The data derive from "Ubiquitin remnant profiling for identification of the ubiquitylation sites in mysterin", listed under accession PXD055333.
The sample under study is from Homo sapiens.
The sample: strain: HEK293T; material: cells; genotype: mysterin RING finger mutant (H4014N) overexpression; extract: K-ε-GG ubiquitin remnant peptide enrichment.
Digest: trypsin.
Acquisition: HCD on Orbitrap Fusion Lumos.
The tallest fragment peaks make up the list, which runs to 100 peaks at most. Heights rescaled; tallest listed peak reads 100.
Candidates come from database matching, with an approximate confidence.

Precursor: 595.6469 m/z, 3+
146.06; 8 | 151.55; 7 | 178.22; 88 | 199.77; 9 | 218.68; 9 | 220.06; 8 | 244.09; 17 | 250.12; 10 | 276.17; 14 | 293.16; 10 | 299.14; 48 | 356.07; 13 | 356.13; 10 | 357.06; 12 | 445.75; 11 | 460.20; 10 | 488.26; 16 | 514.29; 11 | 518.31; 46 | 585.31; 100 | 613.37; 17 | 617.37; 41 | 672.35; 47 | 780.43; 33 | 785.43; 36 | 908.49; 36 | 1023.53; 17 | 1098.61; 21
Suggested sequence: GADSTGVVAK(gg)LSPANQR (90%)
Mods: a diglycine remnant of ubiquitin on K10
Molecular formula: C73H125N25O27
Error: +0.7 ppm
Bonds covered: 7 of 16
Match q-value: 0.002
Observed mass: 1783.919 Da
Cleavage: one end was not made by the enzyme
Order taken from the database: G1-D3, S4-V8, A14-R17
Matched peaks:
| m/z | ion |
|---|---|
| 244.09 | b3 |
| 293.16 | y5(2+) |
| 488.26 | y4 |
| 514.29 | y8(2+) |
| 585.31 | y5 |
| 672.35 | y6 |
| 785.43 | y7 |
| 1098.61 | y9 |